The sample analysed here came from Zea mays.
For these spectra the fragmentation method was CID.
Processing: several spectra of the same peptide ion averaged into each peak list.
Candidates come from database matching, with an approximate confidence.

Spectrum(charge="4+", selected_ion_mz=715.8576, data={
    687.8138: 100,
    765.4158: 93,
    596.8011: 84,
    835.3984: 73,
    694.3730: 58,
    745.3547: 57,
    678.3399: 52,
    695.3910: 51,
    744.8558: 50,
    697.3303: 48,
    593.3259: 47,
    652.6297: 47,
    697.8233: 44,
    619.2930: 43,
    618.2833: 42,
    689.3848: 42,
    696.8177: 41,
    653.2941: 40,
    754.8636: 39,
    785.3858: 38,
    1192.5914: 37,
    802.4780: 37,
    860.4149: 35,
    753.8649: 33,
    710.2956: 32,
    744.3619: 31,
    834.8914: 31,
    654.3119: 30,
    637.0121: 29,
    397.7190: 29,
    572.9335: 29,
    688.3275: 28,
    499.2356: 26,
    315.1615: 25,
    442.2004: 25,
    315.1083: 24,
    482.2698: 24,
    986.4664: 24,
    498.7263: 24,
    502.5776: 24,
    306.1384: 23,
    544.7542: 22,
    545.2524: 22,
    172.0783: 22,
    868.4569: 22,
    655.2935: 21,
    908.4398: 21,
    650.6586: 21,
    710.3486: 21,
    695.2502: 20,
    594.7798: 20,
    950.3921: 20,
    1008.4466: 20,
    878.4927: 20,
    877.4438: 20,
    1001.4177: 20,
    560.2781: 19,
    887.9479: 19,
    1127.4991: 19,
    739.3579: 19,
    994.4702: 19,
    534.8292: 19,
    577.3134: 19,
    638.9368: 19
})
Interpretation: RYHEETGITFASLYPGC[Carbamidomethyl]IATTGLFR
Estimated confidence: high
Modified residues: carbamidomethylation on C17
Molecular formula: C129H194N34O38S
Share of listed intensity explained: 43%
Bonds covered: 9 of 24
Stretches of unproven order: R1-I8, T9-A11, P15-C17, T21-R25
Peaks accounted for: 687.8138 b12-H2O²⁺ | 765.4158 y7 | 596.8011 y11²⁺ | 694.3730 y6 | 745.3547 b13-NH3²⁺ isotope | 678.3399 y12²⁺ | 744.8558 b13-NH3²⁺ | 697.3303 b12²⁺ isotope | 593.3259 y5 | 697.8233 b12²⁺ 2nd isotope | 696.8177 b12²⁺ | 653.2941 b11²⁺ | 1192.5914 y11 | 744.3619 b13-H2O²⁺ | 834.8914 b14²⁺ | 315.1083 int(PGC[Carbamidomethyl]) | 986.4664 b8 | 502.5776 b13³⁺ | 306.1384 int(FAS) | 878.4927 y8